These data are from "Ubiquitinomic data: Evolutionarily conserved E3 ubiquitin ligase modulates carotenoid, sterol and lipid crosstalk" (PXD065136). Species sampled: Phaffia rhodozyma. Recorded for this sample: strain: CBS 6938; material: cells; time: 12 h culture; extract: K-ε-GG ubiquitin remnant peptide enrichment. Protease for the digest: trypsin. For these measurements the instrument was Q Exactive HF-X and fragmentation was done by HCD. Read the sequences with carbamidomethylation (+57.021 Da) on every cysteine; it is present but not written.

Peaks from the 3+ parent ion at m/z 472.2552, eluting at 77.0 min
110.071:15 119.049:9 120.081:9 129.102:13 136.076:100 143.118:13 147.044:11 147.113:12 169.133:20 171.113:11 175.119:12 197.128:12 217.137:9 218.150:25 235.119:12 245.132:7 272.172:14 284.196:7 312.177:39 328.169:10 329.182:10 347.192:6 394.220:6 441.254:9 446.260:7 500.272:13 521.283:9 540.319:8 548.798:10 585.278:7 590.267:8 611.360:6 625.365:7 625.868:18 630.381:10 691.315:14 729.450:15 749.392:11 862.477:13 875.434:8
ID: PVMIVALTYDHR (prob. 99%)
Monoisotopic mass: 1413.7439 Da
Explained intensity: 55%
Bonds covered: 9 of 11
Protein's organism: Phaffia rhodozyma
Measured neutral mass: 1413.744 Da
Matched peaks: {"110.07": "imm H", "136.08": "imm Y", "143.12": "internal VA-CO", "169.13": "a2", "171.11": "internal VA", "175.12": "y1", "197.13": "b2", "217.14": "internal MI-CO", "245.13": "internal MI", "284.20": "internal IVA", "312.18": "y2", "328.17": "b3", "441.25": "b4", "540.32": "b5", "590.27": "y4", "611.36": "b6", "691.32": "y5", "875.43": "y7"}